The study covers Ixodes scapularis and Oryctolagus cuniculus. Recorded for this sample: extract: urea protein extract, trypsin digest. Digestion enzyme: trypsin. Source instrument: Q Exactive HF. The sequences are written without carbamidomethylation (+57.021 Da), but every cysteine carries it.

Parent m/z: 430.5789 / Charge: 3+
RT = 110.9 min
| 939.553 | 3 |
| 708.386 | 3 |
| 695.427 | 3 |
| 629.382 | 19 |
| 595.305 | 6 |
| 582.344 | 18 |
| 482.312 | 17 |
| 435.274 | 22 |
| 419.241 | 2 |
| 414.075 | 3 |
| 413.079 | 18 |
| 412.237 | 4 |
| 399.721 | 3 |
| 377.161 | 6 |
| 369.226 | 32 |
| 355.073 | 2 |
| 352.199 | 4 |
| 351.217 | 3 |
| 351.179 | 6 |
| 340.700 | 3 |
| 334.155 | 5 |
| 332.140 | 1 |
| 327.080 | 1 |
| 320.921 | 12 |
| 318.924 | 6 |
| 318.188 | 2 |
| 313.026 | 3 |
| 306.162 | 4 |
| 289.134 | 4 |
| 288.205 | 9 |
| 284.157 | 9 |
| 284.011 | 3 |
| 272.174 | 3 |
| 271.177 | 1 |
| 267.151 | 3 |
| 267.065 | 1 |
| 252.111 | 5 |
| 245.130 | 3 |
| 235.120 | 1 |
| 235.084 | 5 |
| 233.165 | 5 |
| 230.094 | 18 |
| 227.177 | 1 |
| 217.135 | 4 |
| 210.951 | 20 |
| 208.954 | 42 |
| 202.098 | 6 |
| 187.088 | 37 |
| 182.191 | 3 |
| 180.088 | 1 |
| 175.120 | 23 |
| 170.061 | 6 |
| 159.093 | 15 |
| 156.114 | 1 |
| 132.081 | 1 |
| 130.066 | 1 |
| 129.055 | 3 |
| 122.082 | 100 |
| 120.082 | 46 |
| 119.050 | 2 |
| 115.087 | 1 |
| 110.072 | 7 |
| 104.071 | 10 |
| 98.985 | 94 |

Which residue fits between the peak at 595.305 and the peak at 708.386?
A difference of 113.081 is observed; it matches leucine or isoleucine (L/I), residue mass 113.084.

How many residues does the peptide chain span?
Number of residues: 10.

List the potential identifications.
VNHPFLFFIR
Estimated confidence: 99%

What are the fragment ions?
110.072 = H immonium | 120.082 = F immonium | 175.120 = y1 | 271.177 = y2-NH3 | 288.205 = y2 | 334.155 = b3-NH3 | 351.179 = b3 | 435.274 = y3 | 582.344 = y4 | 595.305 = b5 | 695.427 = y5 | 708.386 = b6 | 939.553 = y7

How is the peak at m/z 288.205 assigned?
It is y2 at m/z 288.205: the last 2 residues (IR), charge 1+.

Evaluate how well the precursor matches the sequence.
Computed m/z 430.5766, giving +5.3 ppm error.